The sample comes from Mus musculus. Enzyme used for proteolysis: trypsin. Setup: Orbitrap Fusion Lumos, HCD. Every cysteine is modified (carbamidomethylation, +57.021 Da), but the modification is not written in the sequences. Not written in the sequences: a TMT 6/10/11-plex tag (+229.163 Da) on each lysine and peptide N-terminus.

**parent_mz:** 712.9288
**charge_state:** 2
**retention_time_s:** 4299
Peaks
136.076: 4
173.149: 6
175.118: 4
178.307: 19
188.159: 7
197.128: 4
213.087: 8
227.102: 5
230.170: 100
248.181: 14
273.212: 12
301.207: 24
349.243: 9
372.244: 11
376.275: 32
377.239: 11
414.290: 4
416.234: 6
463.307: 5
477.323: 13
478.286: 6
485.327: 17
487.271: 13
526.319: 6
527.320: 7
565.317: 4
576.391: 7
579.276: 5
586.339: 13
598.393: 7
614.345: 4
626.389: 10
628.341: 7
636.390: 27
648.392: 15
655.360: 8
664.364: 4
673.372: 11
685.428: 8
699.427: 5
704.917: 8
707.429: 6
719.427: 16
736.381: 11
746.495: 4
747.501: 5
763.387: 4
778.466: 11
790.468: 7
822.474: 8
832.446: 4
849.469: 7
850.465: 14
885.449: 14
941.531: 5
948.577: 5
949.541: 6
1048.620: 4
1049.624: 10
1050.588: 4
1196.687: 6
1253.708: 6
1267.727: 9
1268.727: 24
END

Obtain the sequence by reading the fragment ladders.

Converting the precursor at m/z 712.9288 (2+) to neutral mass gives 1423.843 Da.

y ions in order from the C-terminus, measured from water plus a proton (19.018):
y1 376.275: +357.257 = K(+229.16)
y2 477.323: +101.048 = T
y3 576.391: +99.068 = V
y5 746.495: +170.104 = a gap that may be A + V, or G + L/I (this step gives no order)
y ion 1048.620: +302.125 = a stretch that the mass alone does not identify
Remaining mass between the last y ion and MH+: 376.23 = F with the terminal +229.16

b ladder, starting at 1.007 for a proton, read from the N-terminus:
b1 377.239: +376.232 = F with the terminal +229.16
b2 478.286: +101.047 = T
b3 565.317: +87.031 = S
b5 736.381: +171.064 = a gap that may be G + N (this step gives no order)
b6 849.469: +113.088 = L/I
From the end of the b ladder to the whole peptide (MH+, less water): 557.37 = a stretch that the mass alone does not identify

Given the precursor mass, the b ion at 565.317 and the y ion at 746.495 break bonds that are 114.05 apart: N
Given the precursor mass, the b ion at 736.381 and the y ion at 746.495 break bonds that are 57.02 apart: G

The peptide comes out as FTSNGLVTK, calculated mass 1423.844 Da. These steps cannot tell L from I.

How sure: 0.99
Fragment annotation: whole tag at 230.170, a1 at 349.243, y1 at 376.275, b1 at 377.239, y2 at 477.323, b2 at 478.286, b3 at 565.317, y3 at 576.391, b5 at 736.381, y5 at 746.495, b6-NH3 at 832.446, b6 at 849.469, y8 at 1048.620